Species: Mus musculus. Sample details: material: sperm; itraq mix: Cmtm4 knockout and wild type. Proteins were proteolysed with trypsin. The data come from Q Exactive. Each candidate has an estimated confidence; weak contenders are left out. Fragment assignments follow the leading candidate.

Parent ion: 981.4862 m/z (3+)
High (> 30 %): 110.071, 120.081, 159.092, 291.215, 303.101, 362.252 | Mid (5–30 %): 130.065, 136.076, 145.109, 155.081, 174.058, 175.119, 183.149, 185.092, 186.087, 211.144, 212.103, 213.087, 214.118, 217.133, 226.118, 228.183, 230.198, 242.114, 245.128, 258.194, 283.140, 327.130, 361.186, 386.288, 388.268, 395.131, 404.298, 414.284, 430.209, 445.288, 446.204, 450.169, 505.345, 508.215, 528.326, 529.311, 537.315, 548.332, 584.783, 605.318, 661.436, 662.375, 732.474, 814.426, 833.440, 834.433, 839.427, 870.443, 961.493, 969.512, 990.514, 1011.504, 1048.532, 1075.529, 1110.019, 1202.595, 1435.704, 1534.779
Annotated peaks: 291.215 is y1, 362.252 is y2, 548.332 is y3, 662.375 is y4, 833.440 is y6, 961.493 is y8, 1048.532 is y9, 242.114 is b3, 446.204 is b5, 990.514 is b9, 1202.595 is b11, 214.118 is a3, 186.087 is int(GAG), 327.130 is int(PDN), 361.186 is int(NFV), 430.209 is int(PFGQ), 120.081 is imm F, 159.092 is imm W, 145.109 is tag ion
Proposed peptide: SGPFGQIFRPDNFVFGQSGAGNNWAK[iTRAQ4plex], highly likely
PTMs: an iTRAQ 4-plex tag on K26
Formula: C132[13C]3H192N37[15N]O37
Calculated monoisotopic mass: 2941.4382 Da
Share of listed intensity explained: 41%
Neutral mass: 2941.437 Da